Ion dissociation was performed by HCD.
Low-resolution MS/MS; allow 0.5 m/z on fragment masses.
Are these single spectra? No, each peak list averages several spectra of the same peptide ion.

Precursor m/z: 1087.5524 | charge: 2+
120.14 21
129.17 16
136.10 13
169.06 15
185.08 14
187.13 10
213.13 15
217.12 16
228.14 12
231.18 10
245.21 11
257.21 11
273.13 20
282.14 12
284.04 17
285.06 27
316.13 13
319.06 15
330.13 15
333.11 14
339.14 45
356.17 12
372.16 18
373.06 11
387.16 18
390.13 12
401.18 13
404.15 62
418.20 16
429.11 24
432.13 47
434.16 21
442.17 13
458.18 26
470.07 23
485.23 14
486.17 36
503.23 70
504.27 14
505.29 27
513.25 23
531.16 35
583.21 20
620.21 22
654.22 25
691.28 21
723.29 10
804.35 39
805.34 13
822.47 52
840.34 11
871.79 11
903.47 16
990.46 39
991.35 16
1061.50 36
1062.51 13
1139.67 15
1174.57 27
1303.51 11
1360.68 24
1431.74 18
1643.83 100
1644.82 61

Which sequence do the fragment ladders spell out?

The neutral mass calculated from the precursor m/z 1087.5524 and charge 2+ is 2173.090 Da.

y series, reading in from the C-terminus, initial value water plus a proton (19.018):
y? 333.11: +314.09 = a gap that may be K/Q + W (this step gives no order)
y? 434.16: +101.05 = T
y? 505.29: +71.13 = A
y? 620.21: +114.92 = D
y? 691.28: +71.07 = A
y? 804.35: +113.07 = L/I
y? 903.47: +99.12 = V
y? 990.46: +86.99 = S
y? 1061.50: +71.04 = A
y? 1174.57: +113.07 = L/I
y? 1303.51: +128.94 = E
y? 1360.68: +57.17 = G
y? 1431.74: +71.06 = A
y? 1643.83: +212.09 = a gap that may be D + P, or L/I + V (this step gives no order)
Between the last y ion and the whole peptide (MH+): 530.27 = residues not identified by this step

Beginning at a proton (1.007), read the b ions from the N-terminus:
b? 228.14: +227.13 = a gap that may be A + R, or K/Q + V, or L/I + N (this step gives no order)
b? 285.06: +56.92 = G
b? 432.13: +147.07 = F
b? 531.16: +99.03 = V

These steps get as far as {227.13}GFV{212.09}AGELASVLADAT{314.09}, leaving the gaps open. L is written for L/I.

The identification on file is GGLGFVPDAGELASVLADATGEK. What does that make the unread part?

GGL weighs 227.127, for the gap of 227.13.
PD weighs 212.080, for the gap of 212.09.
GEK weighs 314.159, for the gap of 314.09.
Peptide mass: 2173.090 Da (calculated).

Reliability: very strong
Annotation: 333.11 (y(3)), 434.16 (y(4)), 505.29 (y(5)), 620.21 (y(6)), 691.28 (y(7)), 804.35 (y(8)), 903.47 (y(9)), 990.46 (y(10)), 1061.50 (y(11)), 1174.57 (y(12)), 1303.51 (y(13)), 1360.68 (y(14)), 1431.74 (y(15)), 1643.83 (y(17)), 822.47 (y(17) 2+), 228.14 (b(3)), 285.06 (b(4)), 432.13 (b(5)), 531.16 (b(6)), 316.13 (y(3)-NH3), 513.25 (b(6)-H2O), 404.15 (a(5)), 503.23 (a(6)), 120.14 (F immonium), 805.34 (y(8) isotope), 991.35 (y(10) isotope), 1062.51 (y(11) isotope), 1644.82 (y(17) isotope)